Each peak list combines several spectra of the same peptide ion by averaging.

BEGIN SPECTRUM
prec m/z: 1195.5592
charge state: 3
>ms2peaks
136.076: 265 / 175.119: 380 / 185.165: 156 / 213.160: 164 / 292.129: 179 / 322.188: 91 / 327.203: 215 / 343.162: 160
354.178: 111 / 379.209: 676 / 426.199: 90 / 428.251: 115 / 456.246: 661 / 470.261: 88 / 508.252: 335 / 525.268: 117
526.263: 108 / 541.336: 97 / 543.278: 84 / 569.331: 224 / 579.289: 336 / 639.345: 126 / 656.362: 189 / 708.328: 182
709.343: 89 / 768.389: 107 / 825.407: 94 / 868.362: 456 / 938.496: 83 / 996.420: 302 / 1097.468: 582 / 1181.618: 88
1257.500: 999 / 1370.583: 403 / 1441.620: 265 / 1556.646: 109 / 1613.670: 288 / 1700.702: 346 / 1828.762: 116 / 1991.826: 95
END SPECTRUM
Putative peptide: IVNEISPAANTALEGLYQSGDALC(+57.02)TQC(+57.02)EAEGFR
ID confidence: 0.99
PTMs: carbamidomethylation on C24 and carbamidomethylation on C27
Molecular formula: C151H238N42O55S2
Calculated monoisotopic mass: 3583.6559 Da
Intensity explained: 92%
Peak annotations: Imm-Y = 136.076; y1 = 175.119; a2 = 185.165; b2 = 213.160; YQ internal = 292.129; y2 = 322.188; b3 = 327.203; VNE internal = 343.162; PAAN internal = 354.178; y3 = 379.209; a4 = 428.251; b4 = 456.246; y4 = 508.252; PAANTA internal = 526.263; a5 = 541.336; b5 = 569.331; y5 = 579.289; b6 = 656.362; y6 = 708.328; y6 isotope = 709.343; y7 = 868.362; y8 = 996.420; y9 = 1097.468; b12 = 1181.618; y10 = 1257.500; y11 = 1370.583; y12 = 1441.620; y13 = 1556.646; y14 = 1613.670; y15 = 1700.702; y16 = 1828.762; y17 = 1991.826

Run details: Organism: Escherichia coli. Note that fragmentation was by HCD.